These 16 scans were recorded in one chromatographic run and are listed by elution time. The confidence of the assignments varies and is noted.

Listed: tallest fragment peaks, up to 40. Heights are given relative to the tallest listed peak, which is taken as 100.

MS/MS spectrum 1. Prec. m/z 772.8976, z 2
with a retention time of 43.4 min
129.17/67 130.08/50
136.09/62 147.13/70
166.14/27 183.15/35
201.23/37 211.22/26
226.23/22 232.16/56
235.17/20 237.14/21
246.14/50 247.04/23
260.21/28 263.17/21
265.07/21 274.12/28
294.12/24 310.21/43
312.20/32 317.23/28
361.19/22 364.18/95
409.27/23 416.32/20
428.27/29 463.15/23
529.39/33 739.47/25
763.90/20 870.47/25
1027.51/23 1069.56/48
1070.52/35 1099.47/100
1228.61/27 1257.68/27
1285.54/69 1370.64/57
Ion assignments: 147.13 is y1 +K; 260.21 is y2 +L; 317.23 is y3 +G; 274.12 is b2 +C[+57.0215]L; 529.39 is b4 +VR; 739.47 is b6 +PL; 870.47 is b7 +M; 1099.47 is b9 +ND; 1228.61 is b10 +E; 1285.54 is b11 +G; 129.17 is y1-H2O; 428.27 is y4-H2O; 246.14 is a2; 1257.68 is a11; 763.90 is p-H2O++
First choice: C[+57.0215]LVRPLMNDEGLK
Estimated confidence: 99%
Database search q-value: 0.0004
Protein: Aldehyde dehydrogenase, dimeric NADP-preferring (ALDH3A1, P30838)
Neutral mass: 1543.781 Da
Order not fixed by the main ion series: C1-L2, V3-R4, P5-L6, N8-D9

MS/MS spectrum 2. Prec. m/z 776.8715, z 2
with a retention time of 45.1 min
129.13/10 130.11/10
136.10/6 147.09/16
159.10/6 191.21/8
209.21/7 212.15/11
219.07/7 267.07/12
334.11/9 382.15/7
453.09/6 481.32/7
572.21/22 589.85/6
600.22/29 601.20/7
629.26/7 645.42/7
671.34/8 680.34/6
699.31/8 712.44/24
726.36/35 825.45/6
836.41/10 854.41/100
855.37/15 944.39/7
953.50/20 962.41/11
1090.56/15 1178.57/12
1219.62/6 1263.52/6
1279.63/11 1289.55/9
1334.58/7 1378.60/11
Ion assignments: no ion series assigned
First choice: no reliable match
Neutral mass: 1551.728 Da

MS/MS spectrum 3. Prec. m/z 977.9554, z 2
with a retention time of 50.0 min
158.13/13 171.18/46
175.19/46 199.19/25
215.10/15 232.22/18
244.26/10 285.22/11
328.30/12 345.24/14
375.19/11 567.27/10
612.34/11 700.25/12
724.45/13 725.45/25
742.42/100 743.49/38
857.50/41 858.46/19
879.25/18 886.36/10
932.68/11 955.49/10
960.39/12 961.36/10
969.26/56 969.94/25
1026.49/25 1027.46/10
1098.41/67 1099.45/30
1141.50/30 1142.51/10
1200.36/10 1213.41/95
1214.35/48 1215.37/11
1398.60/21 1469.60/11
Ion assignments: 175.19 is y1 +R; 232.22 is y2 +G; 345.24 is y3 +L; 742.42 is y7; 857.50 is y8 +D; 879.25 is y16++; 199.19 is b2 +VV; 1098.41 is b10; 1213.41 is b11 +D; 1398.60 is b13 +QG; 158.13 is y1-NH3; 215.10 is y2-NH3; 328.30 is y3-NH3; 724.45 is y7-H2O; 725.45 is y7-NH3; 171.18 is a2; 1469.60 is a14; 969.26 is p-H2O++; 969.94 is p-NH3++; 743.49 is y7 M+1; 858.46 is y8 M+1; 1099.45 is b10 M+1; 1214.35 is b11 M+1
First choice: VVSGMVNC[+57.0215]NDDQGVLLGR + a sodium ion in place of a proton (+21.982 Da) (site open)
Estimated confidence: 40%
Neutral mass: 1953.896 Da

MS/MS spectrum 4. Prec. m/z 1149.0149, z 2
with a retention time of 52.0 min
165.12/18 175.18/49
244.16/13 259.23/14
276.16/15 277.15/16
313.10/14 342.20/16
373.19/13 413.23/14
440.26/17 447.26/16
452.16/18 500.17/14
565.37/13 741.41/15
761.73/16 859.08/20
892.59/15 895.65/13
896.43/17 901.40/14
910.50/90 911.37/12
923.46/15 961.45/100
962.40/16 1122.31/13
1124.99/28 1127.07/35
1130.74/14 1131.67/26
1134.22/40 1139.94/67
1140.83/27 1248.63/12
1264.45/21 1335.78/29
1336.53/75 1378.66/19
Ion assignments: 175.18 is y1 +R; 447.26 is y4 +GQS; 961.45 is y9; 276.16 is b2 +FQ; 500.17 is b4 +SD[+21.9819]; 1336.53 is b12; 244.16 is y2-H2O; 373.19 is y3-NH3; 259.23 is b2-NH3; 896.43 is a8; 1139.94 is p-H2O++; 962.40 is y9 M+1
First choice: FQSDSSSYPTVDSNSLLGQSR, carrying a sodium ion in place of a proton (+21.982 Da) at an undetermined site
Estimated confidence: 40%
Neutral mass: 2296.015 Da

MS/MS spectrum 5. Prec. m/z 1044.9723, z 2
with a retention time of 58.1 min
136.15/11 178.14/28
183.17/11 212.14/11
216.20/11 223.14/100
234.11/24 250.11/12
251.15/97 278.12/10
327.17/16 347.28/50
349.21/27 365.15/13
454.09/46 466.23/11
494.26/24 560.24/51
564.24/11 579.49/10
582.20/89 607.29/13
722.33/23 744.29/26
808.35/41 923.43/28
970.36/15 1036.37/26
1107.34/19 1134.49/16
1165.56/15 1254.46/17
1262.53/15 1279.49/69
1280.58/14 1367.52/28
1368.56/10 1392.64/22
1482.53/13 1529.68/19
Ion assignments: 234.11 is y2 +SK; 349.21 is y3 +D; 560.24 is y5 +PN; 970.36 is y8 +C[+57.0215]ID[+21.9819]; 1107.34 is y9 +H; 1254.46 is y10 +F; 1367.52 is y11 +L; 1482.53 is y12 +D; 251.15 is b2 +HL; 365.15 is b3 +N; 494.26 is b4 +E; 607.29 is b5 +I; 722.33 is b6 +D; 1279.49 is b10; 1392.64 is b11 +I; 1529.68 is b12 +D[+21.9819]; 216.20 is y2-H2O; 347.28 is b3-H2O; 1262.53 is b10-NH3; 223.14 is a2; 466.23 is a4; 1280.58 is b10 M+1; 1368.56 is y11 M+1
First choice: HLNEIDLFHC[+57.0215]IDPNDSK and a sodium ion in place of a proton (+21.982 Da), position not fixed by the fragments
Estimated confidence: 90%
Protein: Prostaglandin E synthase 3 (PTGES3, Q15185)
Neutral mass: 2087.930 Da

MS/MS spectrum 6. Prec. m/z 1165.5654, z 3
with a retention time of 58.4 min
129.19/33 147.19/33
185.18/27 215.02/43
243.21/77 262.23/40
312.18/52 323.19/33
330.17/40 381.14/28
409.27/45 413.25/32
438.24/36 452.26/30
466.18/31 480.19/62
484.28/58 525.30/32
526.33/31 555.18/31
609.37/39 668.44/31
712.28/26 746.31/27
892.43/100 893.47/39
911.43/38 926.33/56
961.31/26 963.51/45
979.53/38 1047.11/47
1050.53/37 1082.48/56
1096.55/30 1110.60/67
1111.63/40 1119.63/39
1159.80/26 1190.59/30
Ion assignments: 147.19 is y1 +K; 262.23 is y2 +D; 409.27 is y3 +F; 480.19 is y4 +A; 609.37 is y5 +E; 892.43 is y8 +PSV; 963.51 is y9 +A; 1119.63 is y11 +GV; 243.21 is b2 +LE; 330.17 is b3 +S; 1110.60 is b10; 911.43 is b17++; 961.31 is b18++ +V; 1047.11 is b20++ +N[+0.9840]G; 129.19 is y1-H2O; 312.18 is b3-H2O; 712.28 is b7-H2O; 1190.59 is y12 or b11-NH3; 1159.80 is p-H2O+++; 893.47 is y8 M+1; 1111.63 is b10 M+1
First choice: LESLSAESHRPPGNC[+57.0215]GEVN[+0.9840]GVIAGVAPSVEAFDK
Estimated confidence: 75%
Lower-ranked matches: LESLSAESHRPPGN[+0.9840]C[+57.0215]GEVNGVIAGVAPSVEAFDK [10%]
The doubt is over which residue is modified.
Protein: Adenylyl cyclase-associated protein 2 (CAP2, P40123)
Neutral mass: 3493.674 Da

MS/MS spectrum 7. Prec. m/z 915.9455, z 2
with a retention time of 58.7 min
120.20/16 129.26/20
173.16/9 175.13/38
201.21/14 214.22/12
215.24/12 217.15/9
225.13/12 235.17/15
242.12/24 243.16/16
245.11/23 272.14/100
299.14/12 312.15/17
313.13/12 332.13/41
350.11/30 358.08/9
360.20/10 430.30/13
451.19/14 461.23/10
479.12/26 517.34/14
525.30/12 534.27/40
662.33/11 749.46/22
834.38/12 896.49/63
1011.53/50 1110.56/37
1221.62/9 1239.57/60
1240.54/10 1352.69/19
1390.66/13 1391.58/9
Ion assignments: 175.13 is y1 +R; 534.27 is y4 +PYV; 662.33 is y5 +K; 749.46 is y6 +S; 896.49 is y7 +F; 1011.53 is y8 +D; 1110.56 is y9 +V; 1239.57 is y10 +E; 1352.69 is y11 +I; 235.17 is b2 +FS; 350.11 is b3 +D; 479.12 is b4 +E; 517.34 is y4-NH3; 1221.62 is y10-H2O; 217.15 is b2-H2O; 332.13 is b3-H2O; 461.23 is b4-H2O; 451.19 is a4; 1240.54 is y10 M+1
First choice: FSDEIEVDFSKPYVR
Estimated confidence: 99%
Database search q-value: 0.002
Protein: Choline-phosphate cytidylyltransferase A (PCYT1A, P49585)
Neutral mass: 1829.876 Da
Order not fixed by the main ion series: F1-S2, P12-V14

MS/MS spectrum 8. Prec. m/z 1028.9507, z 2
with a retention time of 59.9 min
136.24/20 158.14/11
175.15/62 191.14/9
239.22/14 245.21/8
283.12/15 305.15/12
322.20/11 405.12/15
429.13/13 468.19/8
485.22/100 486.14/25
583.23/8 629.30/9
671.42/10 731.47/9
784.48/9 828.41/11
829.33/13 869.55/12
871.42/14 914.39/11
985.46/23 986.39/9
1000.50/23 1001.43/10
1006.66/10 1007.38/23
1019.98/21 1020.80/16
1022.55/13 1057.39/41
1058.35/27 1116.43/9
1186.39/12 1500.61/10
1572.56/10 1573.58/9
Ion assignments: 175.15 is y1 +R; 322.20 is y2 +F; 485.22 is y3 +Y; 871.42 is y7; 1000.50 is y8 +E; 869.55 is y14++; 629.30 is b6; 1057.39 is b9 +QYD[+21.9819]; 1186.39 is b10 +E; 1572.56 is b14; 158.14 is y1-NH3; 305.15 is y2-NH3; 468.19 is y3-NH3; 583.23 is y4-NH3; 191.14 is a2; 429.13 is a4; 1019.98 is p-H2O++; 136.24 is Imm-Y; 486.14 is y3 M+1; 1001.43 is y8 M+1; 1058.35 is b9 M+1; 1573.58 is b14 M+1
First choice: AFTHTAQYDEAISDYFR plus a sodium ion in place of a proton (+21.982 Da), site not determined
Estimated confidence: 40%
Neutral mass: 2055.887 Da

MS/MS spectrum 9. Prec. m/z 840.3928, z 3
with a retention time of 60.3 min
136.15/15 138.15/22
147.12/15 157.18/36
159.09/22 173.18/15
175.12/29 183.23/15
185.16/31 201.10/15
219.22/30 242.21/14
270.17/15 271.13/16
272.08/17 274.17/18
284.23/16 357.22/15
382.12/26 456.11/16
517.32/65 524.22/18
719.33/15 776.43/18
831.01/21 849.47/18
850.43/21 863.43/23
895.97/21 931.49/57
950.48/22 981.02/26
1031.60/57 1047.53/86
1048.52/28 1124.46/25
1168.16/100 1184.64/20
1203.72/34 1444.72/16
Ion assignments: 175.12 is y1 +R; 517.32 is y5; 719.33 is y7 +SD; 776.43 is y8 +G; 863.43 is y9 +S; 950.48 is y10 +S; 1047.53 is y11 +P; 524.22 is y11++; 895.97 is y17++; 931.49 is y18++ +A; 981.02 is y19++ +V; 1031.60 is y20++ +T; 1124.46 is y22++ +GE; 1168.16 is y23++ +S; 1203.72 is y24++ +A; 185.16 is b2 +LA; 272.08 is b3 +S; 270.17 is y2-H2O; 357.22 is y3-H2O; 157.18 is a2; 271.13 is y2-NH3 or b6-H2O++; 1048.52 is y11 M+1
First choice: LASGETVAAFC[+57.0215]LTEPSSGSDAASIR plus a sodium ion in place of a proton (+21.982 Da), site not determined
Estimated confidence: 90%
Protein: Very long-chain specific acyl-CoA dehydrogenase, mitochondrial (ACADVL, P49748)
Neutral mass: 2518.157 Da

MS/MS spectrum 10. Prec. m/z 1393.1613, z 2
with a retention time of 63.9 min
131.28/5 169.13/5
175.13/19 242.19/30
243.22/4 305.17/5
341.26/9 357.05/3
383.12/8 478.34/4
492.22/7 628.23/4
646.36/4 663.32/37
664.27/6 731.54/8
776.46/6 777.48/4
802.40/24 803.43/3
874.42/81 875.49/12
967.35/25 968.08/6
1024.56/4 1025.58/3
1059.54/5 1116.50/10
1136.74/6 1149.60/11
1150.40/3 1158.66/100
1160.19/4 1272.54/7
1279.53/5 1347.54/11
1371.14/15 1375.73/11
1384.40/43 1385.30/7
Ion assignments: 175.13 is y1 +R; 478.34 is y4 +GVF; 663.32 is y6 +GQ; 1059.54 is y10; 1116.50 is y11 +G; 1279.53 is y12 +Y; 1272.54 is y24++; 242.19 is b2 +LQ; 341.26 is b3 +V; 492.22 is b4 +E[+21.9819]; 874.42 is b8; 305.17 is y2-NH3; 646.36 is y6-NH3; 731.54 is a7; 1384.40 is p-H2O++; 664.27 is y6 M+1; 875.49 is b8 M+1
First choice: LQVEPAVDTSGVQC[+57.0215]YGPGIEGQGVFR with a sodium ion in place of a proton (+21.982 Da); the site is not settled
Estimated confidence: 40%
Neutral mass: 2784.308 Da

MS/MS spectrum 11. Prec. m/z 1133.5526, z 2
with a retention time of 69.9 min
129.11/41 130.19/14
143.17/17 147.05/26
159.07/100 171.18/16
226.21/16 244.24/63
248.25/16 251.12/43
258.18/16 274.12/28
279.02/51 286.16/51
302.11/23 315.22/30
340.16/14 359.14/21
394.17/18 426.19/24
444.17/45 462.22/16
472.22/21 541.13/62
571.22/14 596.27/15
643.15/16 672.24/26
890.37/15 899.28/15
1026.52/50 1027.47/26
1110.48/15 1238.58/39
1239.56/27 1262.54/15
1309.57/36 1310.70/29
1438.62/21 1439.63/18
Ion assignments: 147.05 is y1 +K; 248.25 is y2 +T; 1238.58 is y10; 1309.57 is y11 +A; 1438.62 is y12 +E; 171.18 is b2 +GL; 286.16 is b3 +D; 472.22 is b4 +W; 571.22 is b5 +V; 1262.54 is b11; 129.11 is y1-H2O; 359.14 is y3-H2O; 143.17 is a2; 258.18 is a3; 444.17 is a4; 159.07 is Imm-W; 1239.56 is y10 M+1; 1310.70 is y11 M+1; 1439.63 is y12 M+1
First choice: GLDWVKEEAPDILC[+57.0215]LQETK, carrying a sodium ion in place of a proton (+21.982 Da) at an undetermined site
Estimated confidence: 90%
Protein: DNA repair nuclease/redox regulator APEX1 (APEX1, P27695)
Neutral mass: 2265.091 Da

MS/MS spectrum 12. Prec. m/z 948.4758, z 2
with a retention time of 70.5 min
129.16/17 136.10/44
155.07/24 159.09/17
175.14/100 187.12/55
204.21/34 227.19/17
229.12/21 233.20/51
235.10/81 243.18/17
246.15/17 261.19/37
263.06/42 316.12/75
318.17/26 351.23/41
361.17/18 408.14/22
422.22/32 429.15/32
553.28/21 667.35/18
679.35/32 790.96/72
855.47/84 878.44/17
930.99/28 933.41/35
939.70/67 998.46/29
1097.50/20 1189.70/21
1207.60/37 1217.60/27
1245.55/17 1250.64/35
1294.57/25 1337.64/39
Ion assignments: no ion series assigned
First choice: unidentified
Neutral mass: 1894.937 Da

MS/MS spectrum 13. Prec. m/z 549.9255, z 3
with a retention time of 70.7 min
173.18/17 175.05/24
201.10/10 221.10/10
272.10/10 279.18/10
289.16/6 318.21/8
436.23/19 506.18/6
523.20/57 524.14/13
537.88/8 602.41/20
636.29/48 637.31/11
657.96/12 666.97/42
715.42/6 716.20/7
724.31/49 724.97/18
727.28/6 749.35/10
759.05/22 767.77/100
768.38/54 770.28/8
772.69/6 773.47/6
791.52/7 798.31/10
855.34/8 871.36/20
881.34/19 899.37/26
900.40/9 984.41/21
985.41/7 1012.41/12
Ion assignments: 175.05 is y1 +R; 289.16 is y2 +N; 436.23 is y3 +F; 523.20 is y4 +S; 636.29 is y5 +L; 749.35 is y6 +I; 602.41 is y10++; 666.97 is y11++ +E; 724.31 is y12++ +D; 767.77 is y13++ +S; 201.10 is b2 +LS; 727.28 is b6; 798.31 is b7 +A; 899.37 is b8 +T; 1012.41 is b9 +I; 272.10 is y2-NH3; 506.18 is y4-NH3; 657.96 is y11-H2O++; 715.42 is y12-H2O++; 759.05 is y13-H2O++; 881.34 is b8-H2O; 173.18 is a2; 524.14 is y4 M+1; 637.31 is y5 M+1; 900.40 is b8 M+1
First choice: LSDEEMATILSFNR with a sodium ion in place of a proton (+21.982 Da); the site is not settled
Estimated confidence: 90%
Neutral mass: 1646.755 Da

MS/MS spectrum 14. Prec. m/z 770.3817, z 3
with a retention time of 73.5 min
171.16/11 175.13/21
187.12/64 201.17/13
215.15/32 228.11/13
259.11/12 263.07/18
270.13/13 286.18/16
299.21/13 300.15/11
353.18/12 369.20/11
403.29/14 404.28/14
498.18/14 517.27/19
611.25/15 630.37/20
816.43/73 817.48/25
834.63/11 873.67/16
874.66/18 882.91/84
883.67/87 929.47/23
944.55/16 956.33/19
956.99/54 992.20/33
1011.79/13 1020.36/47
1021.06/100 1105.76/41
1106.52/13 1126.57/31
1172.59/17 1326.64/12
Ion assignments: 175.13 is y1 +R; 517.27 is y4 +LQT; 630.37 is y5 +L; 816.43 is y7 +GE; 929.47 is y8 +I; 1172.59 is y10 +NE; 834.63 is y14++; 882.91 is y15++ +P; 956.33 is y16++ +F; 992.20 is y17++ +A; 1020.36 is y18++ +G; 1105.76 is y20++ +GI; 270.13 is b3 +VGI; 944.55 is b18-H2O++; 299.21 is a4; 259.11 is y2-NH3 or y4++; 817.48 is y7 M+1
First choice: VGIGAFPTEQDNEIGELLQTR with a sodium ion in place of a proton (+21.982 Da); the site is not settled
Estimated confidence: 90%
Protein: Adenylosuccinate synthetase isozyme 2 (ADSS2, P30520)
Neutral mass: 2308.123 Da

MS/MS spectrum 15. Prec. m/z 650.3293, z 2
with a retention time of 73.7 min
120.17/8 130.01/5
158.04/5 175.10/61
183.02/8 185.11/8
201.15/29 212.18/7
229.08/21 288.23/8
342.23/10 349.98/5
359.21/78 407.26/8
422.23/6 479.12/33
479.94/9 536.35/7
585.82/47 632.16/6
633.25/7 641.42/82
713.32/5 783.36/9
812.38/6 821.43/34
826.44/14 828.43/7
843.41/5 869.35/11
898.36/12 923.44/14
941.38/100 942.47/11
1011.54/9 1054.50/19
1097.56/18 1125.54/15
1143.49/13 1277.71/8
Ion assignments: 175.10 is y1 +R; 359.21 is y3 +LA; 821.43 is y7; 536.35 is y9++ +LD[+21.9819]; 585.82 is y10++ +V; 229.08 is b2 +EV; 342.23 is b3 +L; 479.12 is b4 +D[+21.9819]; 713.32 is b6 +SF; 826.44 is b7 +L; 941.38 is b8 +D; 1054.50 is b9 +L; 1125.54 is b10 +A; 158.04 is y1-NH3; 923.44 is b8-H2O; 201.15 is a2; 1097.56 is a10; 641.42 is p-H2O++; 120.17 is Imm-F; 479.94 is b4 M+1; 942.47 is b8 M+1
First choice: EVLDSFLDLAR with a sodium ion in place of a proton (+21.982 Da) (unlocalised)
Estimated confidence: 90%
Protein: Neutral amino acid transporter B(0) (SLC1A5, Q15758)
Neutral mass: 1298.644 Da

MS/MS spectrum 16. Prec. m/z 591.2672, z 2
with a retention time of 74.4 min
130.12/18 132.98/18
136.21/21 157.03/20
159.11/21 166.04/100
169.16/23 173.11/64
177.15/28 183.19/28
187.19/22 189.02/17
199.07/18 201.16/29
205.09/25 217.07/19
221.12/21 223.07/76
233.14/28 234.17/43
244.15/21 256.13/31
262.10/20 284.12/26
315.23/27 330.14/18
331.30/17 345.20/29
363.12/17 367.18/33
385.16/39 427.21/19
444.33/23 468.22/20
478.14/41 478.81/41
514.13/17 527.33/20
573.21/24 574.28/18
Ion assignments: 166.04 is y1 +F; 223.07 is y2 +G; 201.16 is b2 +TV; 315.23 is b3 +N; 444.33 is b4 +E; 205.09 is y2-H2O; 183.19 is b2-H2O; 427.21 is b4-NH3; 173.11 is a2; 159.11 is Imm-W
First choice: TVNEPWTMGF
Estimated confidence: 99%
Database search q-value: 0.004
Protein: Cap-specific mRNA (nucleoside-2'-O-)-methyltransferase 1 (CMTR1, Q8N1G2)
Neutral mass: 1180.520 Da
Order not fixed by the main ion series: T1-V2, P5-M8

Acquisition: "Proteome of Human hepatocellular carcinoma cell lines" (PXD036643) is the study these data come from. organism=Homo sapiens. Proteomic profiling of nine commonly used hepatocellular carcinoma cell lines, with each cell line's digest fractionated by high-pH reversed-phase chromatography into six fractions and analysed by data-dependent LC-MS/MS. The aim is a proteome overview of the cell lines and a spectral library for DIA quantification. The runs here are the six fractions of one replicate of the HCCLM3 cell line. Conditions of this sample: run type: fraction series; strain: HCCLM3; material: cultured cells; health: hepatocellular carcinoma; medium: DMEM with 10% fetal bovine serum; extract: whole-cell lysate tryptic peptides, high-pH reversed-phase fractionated; fraction: 4. The protein sample was treated with trypsin for digestion. Peptides were fragmented with HCD and the spectra were recorded on Q Exactive HF. MS2 resolution: low (0.5 m/z tolerance).